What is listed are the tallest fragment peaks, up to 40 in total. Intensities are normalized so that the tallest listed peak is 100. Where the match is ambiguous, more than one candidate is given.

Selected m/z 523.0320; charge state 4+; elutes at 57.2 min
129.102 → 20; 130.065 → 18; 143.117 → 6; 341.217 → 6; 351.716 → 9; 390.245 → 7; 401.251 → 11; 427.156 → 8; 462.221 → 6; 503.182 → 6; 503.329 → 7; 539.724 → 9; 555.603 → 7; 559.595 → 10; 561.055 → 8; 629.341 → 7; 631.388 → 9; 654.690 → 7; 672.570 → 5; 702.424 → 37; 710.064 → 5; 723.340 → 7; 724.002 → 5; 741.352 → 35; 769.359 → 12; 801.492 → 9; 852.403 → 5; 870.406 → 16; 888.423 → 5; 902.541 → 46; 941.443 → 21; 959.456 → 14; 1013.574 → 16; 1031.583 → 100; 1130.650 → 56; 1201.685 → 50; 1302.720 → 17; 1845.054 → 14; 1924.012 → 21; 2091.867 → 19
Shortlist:
- EDLRSWTAVETVAQISKR: confident
Modified residues: none
Molecular formula: C90H149N27O30
Error: +1.2 ppm
Cleavages seen: 9 of 17
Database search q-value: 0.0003
Measured neutral mass: 2088.099 Da
Ion assignments:
- 351.716: y6^2
- 390.245: y3
- 401.251: y7^2
- 503.329: y4
- 631.388: y5
- 702.424: y6
- 769.359: b6-H2O
- 801.492: y7
- 870.406: b7-H2O
- 888.423: b7
- 902.541: y8
- 941.443: b8-H2O
- 959.456: b8
- 1013.574: y9-H2O
- 1031.583: y9
- 1130.650: y10
- 1201.685: y11

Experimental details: This sample is of Bos taurus origin. Cell lysis, BoLA-I depletion then BoLA-DR immunoaffinity capture (ILA-21), acid elution, RP-HPLC fractionation with odd/even pooling; nanoLC-MS/MS on PepMap C18, HCD top20 on Orbitrap Fusion Lumos or Q Exactive HF-X. The peptides were measured without protease digestion.